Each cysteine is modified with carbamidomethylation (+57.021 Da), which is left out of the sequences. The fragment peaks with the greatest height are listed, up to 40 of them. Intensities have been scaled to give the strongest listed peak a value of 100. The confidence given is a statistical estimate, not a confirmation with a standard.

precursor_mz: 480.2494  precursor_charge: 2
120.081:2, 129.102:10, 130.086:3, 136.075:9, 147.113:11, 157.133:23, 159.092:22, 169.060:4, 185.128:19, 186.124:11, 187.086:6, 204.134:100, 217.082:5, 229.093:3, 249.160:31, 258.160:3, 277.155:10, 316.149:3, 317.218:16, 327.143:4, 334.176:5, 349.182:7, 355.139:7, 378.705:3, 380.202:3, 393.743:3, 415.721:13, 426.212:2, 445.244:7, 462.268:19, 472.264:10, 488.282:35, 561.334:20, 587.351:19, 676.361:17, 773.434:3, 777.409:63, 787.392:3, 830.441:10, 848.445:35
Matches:
1) EGWVGNGIK (prob. 95%)
Modified residues: none | Chemical formula: C43H66N12O13 | Error: -3.1 ppm | Share of listed intensity explained: 24%
Marked peaks: 129.102 (y1-H2O), 130.086 (y1-NH3), 147.113 (y1), 159.092 (imm(W)), 169.060 (b2-H2O), 229.093 (internal-GNG), 317.218 (y3), 355.139 (b3-H2O), 378.705 (y7-NH3 2+), 488.282 (y5), 587.351 (y6), 773.434 (y7)

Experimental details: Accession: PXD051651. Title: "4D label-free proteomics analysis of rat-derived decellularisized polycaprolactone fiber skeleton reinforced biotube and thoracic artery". Sample origin: Rattus norvegicus. Sample details: material: decellularized polycaprolactone fiber reinforced biotube. Protease used: trypsin. Tandem mass spectra were obtained on Orbitrap Fusion by means of HCD fragmentation.